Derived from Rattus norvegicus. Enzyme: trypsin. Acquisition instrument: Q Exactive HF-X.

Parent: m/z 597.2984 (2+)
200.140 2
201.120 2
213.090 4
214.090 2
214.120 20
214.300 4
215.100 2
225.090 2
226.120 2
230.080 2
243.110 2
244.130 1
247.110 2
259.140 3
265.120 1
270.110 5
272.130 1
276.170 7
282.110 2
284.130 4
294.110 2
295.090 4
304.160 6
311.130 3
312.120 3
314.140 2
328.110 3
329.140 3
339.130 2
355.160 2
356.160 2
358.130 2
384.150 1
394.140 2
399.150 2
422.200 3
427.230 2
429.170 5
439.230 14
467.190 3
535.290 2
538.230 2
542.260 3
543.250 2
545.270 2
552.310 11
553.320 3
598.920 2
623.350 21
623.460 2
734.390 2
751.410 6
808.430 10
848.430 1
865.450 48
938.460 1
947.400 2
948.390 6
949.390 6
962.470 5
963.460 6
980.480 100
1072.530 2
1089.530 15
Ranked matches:
#1 NVDGGQALYTR	0.99
Mods: none
Mass error: -1.2 ppm
Intensity explained: 69%
Backbone bonds with an ion: 8 of 10
Species: Rattus norvegicus
Neutral mass: 1192.582 Da
Order not fixed by the main ion series: N1-V2, T10-R11
Ions assigned:
200.140 2 ?
201.120 2 ?
213.090 4 ?
214.090 2 ?
214.120 20 b2
214.300 4 ?
215.100 2 ?
225.090 2 ?
226.120 2 ?
230.080 2 ?
243.110 2 int GGQ
244.130 1 ?
247.110 2 int YT-H2O
259.140 3 y2-NH3
265.120 1 int YT
270.110 5 ?
272.130 1 ?
276.170 7 y2
282.110 2 ?
284.130 4 ?
294.110 2 ?
295.090 4 ?
304.160 6 ?
311.130 3 b3-H2O
312.120 3 b3-NH3
314.140 2 ?
328.110 3 ?
329.140 3 ?
339.130 2 ?
355.160 2 ?
356.160 2 ?
358.130 2 ?
384.150 1 ?
394.140 2 ?
399.150 2 ?
422.200 3 y3-NH3
427.230 2 ?
429.170 5 ?
439.230 14 y3
467.190 3 ?
535.290 2 y4-NH3
538.230 2 ?
542.260 3 ?
543.250 2 ?
545.270 2 ?
552.310 11 y4
553.320 3 ?
598.920 2 ?
623.350 21 y5
623.460 2 ?
734.390 2 y6-NH3
751.410 6 y6
808.430 10 y7
848.430 1 y8-NH3
865.450 48 y8
938.460 1 ?
947.400 2 ?
948.390 6 ?
949.390 6 ?
962.470 5 y9-H2O
963.460 6 y9-NH3
980.480 100 y9
1072.530 2 ?
1089.530 15 ?